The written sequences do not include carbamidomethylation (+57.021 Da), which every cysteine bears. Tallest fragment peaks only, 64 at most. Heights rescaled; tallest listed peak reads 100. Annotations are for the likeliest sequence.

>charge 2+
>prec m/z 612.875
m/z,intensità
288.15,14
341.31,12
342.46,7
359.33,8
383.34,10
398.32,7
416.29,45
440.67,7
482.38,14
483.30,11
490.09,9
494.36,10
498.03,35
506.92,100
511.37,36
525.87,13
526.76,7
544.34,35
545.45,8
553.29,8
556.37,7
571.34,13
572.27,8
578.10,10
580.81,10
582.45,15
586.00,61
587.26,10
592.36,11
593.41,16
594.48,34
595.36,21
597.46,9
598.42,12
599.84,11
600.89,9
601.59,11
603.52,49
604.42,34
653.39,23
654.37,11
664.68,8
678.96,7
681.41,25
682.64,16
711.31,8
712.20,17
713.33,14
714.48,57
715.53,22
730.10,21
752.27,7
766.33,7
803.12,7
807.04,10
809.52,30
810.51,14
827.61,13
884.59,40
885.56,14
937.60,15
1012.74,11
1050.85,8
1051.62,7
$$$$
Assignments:
ion	m/z
y2+	288.15
y3+	359.33
y4+	416.29
y5+	544.34
y7+	714.48
y8+	827.61
y9+	884.59
y10+	1012.74
y10++	506.92
y11++	556.37
b3+	341.31
b5+	511.37
b7+	681.41
b8+	809.52
b10+	937.60
b5-NH3+	494.36
b6-H2O+	592.36
b6-NH3+	593.41
a6+	582.45
parent-H2O++	603.52
y5+ iso1	545.45
y7+ iso1	715.53
y9+ iso1	885.56
Match: LVQGLVAQGALR 99%
Mods: none; Formula: C54H97N17O15; Calculated monoisotopic mass: 1223.7350 Da; Cleavages seen: 9 of 11; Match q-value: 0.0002; Organism: Chlamydomonas reinhardtii; Measured neutral mass: 1223.735 Da; Residues whose order the peaks leave open: V6-A7, L11-R12

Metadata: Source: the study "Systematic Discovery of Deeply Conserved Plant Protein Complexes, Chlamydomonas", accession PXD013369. The biological material was derived from Chlamydomonas reinhardtii. The sample: run type: fraction series; strain: UTEX 2337 (cell wall-less); material: whole cells; extract: nuclear extract (CelLytic PN kit); method: size exclusion fractionation (BioSep-SEC-s4000), Orbitrap Fusion; fraction: 27. The sample was digested using trypsin. Expect fragment mass errors of up to 0.5 m/z.